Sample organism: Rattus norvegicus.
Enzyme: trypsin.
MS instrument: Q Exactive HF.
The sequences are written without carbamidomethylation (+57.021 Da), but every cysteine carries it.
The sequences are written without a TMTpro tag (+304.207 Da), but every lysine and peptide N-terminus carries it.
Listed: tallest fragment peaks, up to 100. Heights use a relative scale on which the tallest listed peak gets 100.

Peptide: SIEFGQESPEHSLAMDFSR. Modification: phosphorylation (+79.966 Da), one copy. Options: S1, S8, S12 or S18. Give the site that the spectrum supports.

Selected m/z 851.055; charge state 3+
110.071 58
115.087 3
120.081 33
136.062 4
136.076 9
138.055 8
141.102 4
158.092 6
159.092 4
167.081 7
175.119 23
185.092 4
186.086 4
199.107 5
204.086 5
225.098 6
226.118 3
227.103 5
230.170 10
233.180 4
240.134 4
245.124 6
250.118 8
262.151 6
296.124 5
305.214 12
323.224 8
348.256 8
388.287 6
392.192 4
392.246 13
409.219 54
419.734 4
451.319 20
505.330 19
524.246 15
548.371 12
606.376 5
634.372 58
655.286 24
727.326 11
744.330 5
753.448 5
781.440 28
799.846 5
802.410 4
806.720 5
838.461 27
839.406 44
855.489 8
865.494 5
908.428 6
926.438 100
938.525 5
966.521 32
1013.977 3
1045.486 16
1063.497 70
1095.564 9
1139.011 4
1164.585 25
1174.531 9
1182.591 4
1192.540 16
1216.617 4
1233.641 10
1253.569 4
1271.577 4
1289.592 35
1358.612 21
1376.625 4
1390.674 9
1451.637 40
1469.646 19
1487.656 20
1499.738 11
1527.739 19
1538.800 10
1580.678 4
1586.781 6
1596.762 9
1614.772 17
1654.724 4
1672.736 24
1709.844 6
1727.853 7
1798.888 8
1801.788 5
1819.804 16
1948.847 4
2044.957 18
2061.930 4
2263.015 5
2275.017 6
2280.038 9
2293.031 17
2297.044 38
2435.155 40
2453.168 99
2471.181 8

The ion evidence from y(8) at 926.438, y(9) at 1063.497 and y(11) at 1289.592 matches a modified S8 and not a modification on S12. S8 fits b(3) at 634.372, b(4) at 781.440 and b(6) at 966.521; the alternative, S1, fails to. For y(3) at 409.219, y(8) at 926.438 and y(9) at 1063.497, S8 gives a match and placement on S18 gives none. The site is S8: SIEFGQES(ph)PEHSLAMDFSR.

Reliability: almost certain
Assigned peaks: 926.438 = y(8); 1063.497 = y(9); 110.071 = imm(H); 634.372 = b(3); 409.219 = y(3); 839.406 = y(7); 1289.592 = y(11); 120.081 = imm(F); 966.521 = b(6); 781.440 = b(4); 838.461 = b(5); 1164.585 = b(8)-H3PO4; 1672.736 = y(15)-H3PO4; 655.286 = y(5); 175.119 = y(1); 1358.612 = y(12)-H3PO4; 1487.656 = y(13)-H3PO4; 1527.739 = b(11)-H3PO4; 505.330 = b(2); 2044.957 = b(16)-H3PO4; 1614.772 = b(12)-H3PO4; 1045.486 = y(9)-H2O; 1819.804 = y(16)-H3PO4; 1192.540 = y(10); 524.246 = y(4); 392.246 = b(1); 305.214 = whole tag; 1095.564 = b(7); 1390.674 = b(10)-H3PO4; 1174.531 = y(10)-H2O; 1798.888 = b(14)-H3PO4; 1727.853 = b(13)-H3PO4; 908.428 = y(8)-H2O; 225.098 = int HS; 245.124 = y(2)-NH3; 262.151 = y(2); 158.092 = y(1)-NH3; 744.330 = y(13)-H3PO4 2+; 753.448 = a(4); 227.103 = int PE; 938.525 = a(6); 199.107 = int PE-CO; 606.376 = a(3); 392.192 = y(3)-NH3; 186.086 = int GQ; 1948.847 = y(17)-H3PO4; 1271.577 = y(11)-H2O; 2061.930 = y(18)-H3PO4